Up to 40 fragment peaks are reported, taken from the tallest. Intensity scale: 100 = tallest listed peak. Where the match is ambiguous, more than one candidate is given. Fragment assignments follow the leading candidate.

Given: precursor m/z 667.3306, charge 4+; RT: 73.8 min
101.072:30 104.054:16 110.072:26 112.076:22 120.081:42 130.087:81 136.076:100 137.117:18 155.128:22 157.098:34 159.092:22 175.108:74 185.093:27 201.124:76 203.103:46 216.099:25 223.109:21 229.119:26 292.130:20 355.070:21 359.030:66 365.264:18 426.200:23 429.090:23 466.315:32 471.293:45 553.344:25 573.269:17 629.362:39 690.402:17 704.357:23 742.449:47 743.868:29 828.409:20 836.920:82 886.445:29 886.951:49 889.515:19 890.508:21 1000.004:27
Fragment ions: 101.072 is immonium Q | 110.072 is immonium H | 136.076 is immonium Y | 137.117 is y1-H2O | 155.128 is y1 | 159.092 is immonium W | 175.108 is a2 | 185.093 is b2-H2O | 203.103 is b2 | 216.099 is int(SQ) | 292.130 is int(YQ) | 466.315 is y4 | 553.344 is y5 | 690.402 is y6 | 743.868 is y13^2 | 828.409 is y14-NH3^2 | 836.920 is y14^2 | 886.445 is y15^2 | 886.951 is y15^2 13C | 1000.004 is y17^2
Peptide call: TTSSYQNLVWSDHSQELHSPTLK[Label:13C(6)15N(2)]
ID confidence: fairly confident
Chemical formula: C110[13C]6H176N30[15N]2O40 | Calculated mass: 2665.2864 Da | Error: +2.6 ppm | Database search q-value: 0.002 | From protein: Protein POF1B (POF1B, Q8WVV4) | Location: 80-102 | Organism: Homo sapiens | Measured neutral mass: 2665.293 Da

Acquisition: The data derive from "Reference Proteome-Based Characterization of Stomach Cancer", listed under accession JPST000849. Derived from Homo sapiens. Conditions of this sample: strain: SNU-16; material: cells; health: stomach cancer; fraction: fraction 6. The protease here was trypsin. Acquisition details: instrument Q Exactive, fragmentation HCD.